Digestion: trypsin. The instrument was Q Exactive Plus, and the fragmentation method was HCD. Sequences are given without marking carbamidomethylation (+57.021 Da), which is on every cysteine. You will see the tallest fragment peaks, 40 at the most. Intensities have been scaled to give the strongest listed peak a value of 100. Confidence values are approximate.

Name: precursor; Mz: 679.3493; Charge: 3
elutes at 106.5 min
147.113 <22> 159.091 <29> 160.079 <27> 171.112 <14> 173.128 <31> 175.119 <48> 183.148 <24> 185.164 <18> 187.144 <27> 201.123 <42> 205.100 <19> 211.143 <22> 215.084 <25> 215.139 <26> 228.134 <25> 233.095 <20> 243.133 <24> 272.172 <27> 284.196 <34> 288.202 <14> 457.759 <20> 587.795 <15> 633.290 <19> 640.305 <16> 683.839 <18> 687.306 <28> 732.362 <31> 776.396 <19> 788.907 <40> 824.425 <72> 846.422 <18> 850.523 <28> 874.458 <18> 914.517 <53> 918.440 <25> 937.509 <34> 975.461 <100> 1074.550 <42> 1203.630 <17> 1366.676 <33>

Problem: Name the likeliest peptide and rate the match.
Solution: {"MTINPIYEHIGYTTLNR": 0.99}

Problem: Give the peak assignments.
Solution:
mz,ion
175.12,y1+
205.10,a2+
215.08,b2-H2O+
233.10,b2+
640.31,internal-PIYEH
683.84,y11++
788.91,y13++
824.43,y7+
937.51,y8+
1366.68,y11+
Looks chimeric with: LGLVGWVQNTDR/2 at m/z 679.37, with b2+ 171.11, b3+ 284.20, y5+ 633.29, y6+ 732.36, y7+ 918.44, y8+ 975.46